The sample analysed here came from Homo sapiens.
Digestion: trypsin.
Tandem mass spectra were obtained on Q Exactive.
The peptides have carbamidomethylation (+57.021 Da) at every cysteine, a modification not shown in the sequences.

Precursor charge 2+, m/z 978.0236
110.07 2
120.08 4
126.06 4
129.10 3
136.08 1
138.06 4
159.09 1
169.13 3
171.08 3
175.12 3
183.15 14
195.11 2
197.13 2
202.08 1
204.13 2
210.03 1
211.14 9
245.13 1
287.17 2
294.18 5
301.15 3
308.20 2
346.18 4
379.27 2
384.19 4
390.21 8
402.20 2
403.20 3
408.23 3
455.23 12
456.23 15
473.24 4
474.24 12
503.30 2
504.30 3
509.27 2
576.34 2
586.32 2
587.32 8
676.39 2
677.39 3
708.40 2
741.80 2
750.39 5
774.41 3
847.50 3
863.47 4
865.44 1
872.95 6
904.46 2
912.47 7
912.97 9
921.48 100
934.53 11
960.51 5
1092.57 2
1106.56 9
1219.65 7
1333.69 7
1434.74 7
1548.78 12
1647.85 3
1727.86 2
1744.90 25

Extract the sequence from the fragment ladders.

From precursor m/z 978.0236 and charge 2+, the neutral mass comes to 1954.033 Da.

The y series is read from the C-terminus and starts from water plus a proton (19.018):
y1 175.12: +156.10 = R
y3 346.18: +171.06 = possibly G + N
y4 474.24: +128.06 = Q
y5 587.32: +113.08 = L/I
y6 750.39: +163.07 = Y
y7 863.47: +113.08 = L/I
y9 1106.56: +243.09 = possibly D + Q, or E + N, or G + W
y10 1219.65: +113.09 = L/I
y11 1333.69: +114.04 = N
y12 1434.74: +101.05 = T
y13 1548.78: +114.04 = N
y14 1647.85: +99.07 = V
y15 1744.90: +97.05 = P
MH+ minus the last y ion: 210.14 = possibly L/I + P

For the b series, read from the N-terminus and start from a proton (1.007):
b2 211.14: +210.13 = possibly L/I + P
b3 308.20: +97.06 = P
b 1092.57: +784.37 = a gap of unknown composition

Reading, N- to C-terminus: {210.13}PVNTNL{243.09}LYLQ{171.06}R (unresolved stretches are given as masses). Each L may be isoleucine.

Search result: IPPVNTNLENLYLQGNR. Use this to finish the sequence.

Gap 210.13 -> IP (210.137)
Gap 243.09 -> EN (243.086)
Gap 171.06 -> GN (171.064)
Whole peptide: calculated 1954.027 Da, measured 1954.033.

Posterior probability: 99%
Peak identities:
ion	m/z
immonium Y	136.08
internal-PV-CO	169.13
y1	175.12
a2	183.15
internal-PP	195.11
internal-PV	197.13
b2	211.14
internal-PPV	294.18
b3	308.20
y3	346.18
internal-PPVN	408.23
y4	474.24
b5-H2O	503.30
internal-PPVNT	509.27
y5	587.32
y6	750.39
y7	863.47
y15++	872.95
y16-H2O++	912.47
y16-NH3++	912.97
y16++	921.48
b10	1092.57
y9	1106.56
y10	1219.65
y11	1333.69
y12	1434.74
y13	1548.78
y14	1647.85
y15-NH3	1727.86
y15	1744.90